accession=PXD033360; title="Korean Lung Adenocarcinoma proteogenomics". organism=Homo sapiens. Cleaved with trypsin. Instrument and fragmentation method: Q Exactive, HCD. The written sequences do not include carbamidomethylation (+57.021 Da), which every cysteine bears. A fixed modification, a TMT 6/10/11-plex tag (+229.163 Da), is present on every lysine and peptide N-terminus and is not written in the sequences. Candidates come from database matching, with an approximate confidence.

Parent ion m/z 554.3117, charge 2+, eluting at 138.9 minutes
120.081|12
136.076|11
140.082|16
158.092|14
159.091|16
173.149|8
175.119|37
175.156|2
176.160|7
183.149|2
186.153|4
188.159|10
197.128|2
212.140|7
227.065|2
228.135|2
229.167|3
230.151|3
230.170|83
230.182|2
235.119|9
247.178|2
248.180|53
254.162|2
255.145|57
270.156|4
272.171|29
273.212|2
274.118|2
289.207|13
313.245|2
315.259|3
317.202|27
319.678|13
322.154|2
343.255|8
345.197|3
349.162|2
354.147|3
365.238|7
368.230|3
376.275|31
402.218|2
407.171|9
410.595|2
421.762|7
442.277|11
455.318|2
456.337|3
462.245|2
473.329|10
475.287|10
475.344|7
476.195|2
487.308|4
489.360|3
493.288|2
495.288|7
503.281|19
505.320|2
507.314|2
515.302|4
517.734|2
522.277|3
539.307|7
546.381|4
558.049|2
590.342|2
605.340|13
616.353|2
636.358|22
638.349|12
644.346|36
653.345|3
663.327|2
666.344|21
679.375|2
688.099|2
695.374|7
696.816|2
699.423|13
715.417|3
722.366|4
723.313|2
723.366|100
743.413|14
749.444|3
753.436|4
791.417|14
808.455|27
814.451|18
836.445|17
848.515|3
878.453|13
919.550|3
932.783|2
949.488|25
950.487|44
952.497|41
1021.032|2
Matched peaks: 175.119 is y1 +R, 272.171 is y2 +P, 442.277 is y4 +GI, 605.340 is y5 +Y, 791.417 is y6 +W, 317.202 is b1 +S, 503.281 is b2 +W, 666.344 is b3 +Y, 723.366 is b4 +G, 836.445 is b5 +I, 158.092 is y1-NH3, 254.162 is y2-H2O, 255.145 is y2-NH3, 368.230 is y3-NH3, 289.207 is a1, 475.287 is a2, 638.349 is a3, 695.374 is a4, 808.455 is a5, 407.171 is internal WYG, 136.076 is Imm-Y, 159.091 is Imm-W, 230.170 is cleaved tag
Sequences that fit:
#1 SWYGIPR, 98%
Calculated mass: 1106.6076 Da
Mass error: +1.2 ppm
Matched intensity: 49%
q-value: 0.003
Protein match: General transcription factor II-I (GTF2I, P78347)
Location: 517-523
Measured neutral mass: 1106.609 Da